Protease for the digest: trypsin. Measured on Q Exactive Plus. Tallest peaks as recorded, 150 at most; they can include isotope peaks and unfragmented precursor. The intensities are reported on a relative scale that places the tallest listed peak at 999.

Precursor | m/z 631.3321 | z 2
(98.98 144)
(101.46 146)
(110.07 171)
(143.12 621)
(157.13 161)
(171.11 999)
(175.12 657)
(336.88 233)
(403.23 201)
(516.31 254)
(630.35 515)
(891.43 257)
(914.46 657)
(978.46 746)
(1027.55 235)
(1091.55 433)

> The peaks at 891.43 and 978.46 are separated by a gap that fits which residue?
The difference is 87.03, which corresponds to serine (S), residue mass 87.03.

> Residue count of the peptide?
11 residues long.

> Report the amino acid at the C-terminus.
Arginine (R).

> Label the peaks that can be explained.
{"175.12": "y1 +R", "403.23": "y3 +ID", "516.31": "y4 +L", "891.43": "y7 +NM[Oxidation]N", "978.46": "y8 +S", "1091.55": "y9 +L", "171.11": "b2 +VA", "914.46": "y8-CH4SO", "1027.55": "y9-CH4SO", "143.12": "a2"}

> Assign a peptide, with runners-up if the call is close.
1. VALSNM[Oxidation]NLIDR - 99%

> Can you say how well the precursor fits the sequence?
The computed m/z is 631.3321; the error is therefore 0.0 ppm.

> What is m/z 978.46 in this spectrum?
m/z 978.46 is y8: the last 8 residues (SNMNLIDR), charge 1+.

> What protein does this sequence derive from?
Aminopeptidase (XELAEV_18043197mg, A0A974BW98), residues 245 to 255; the same sequence is also encoded elsewhere (other genes: 2).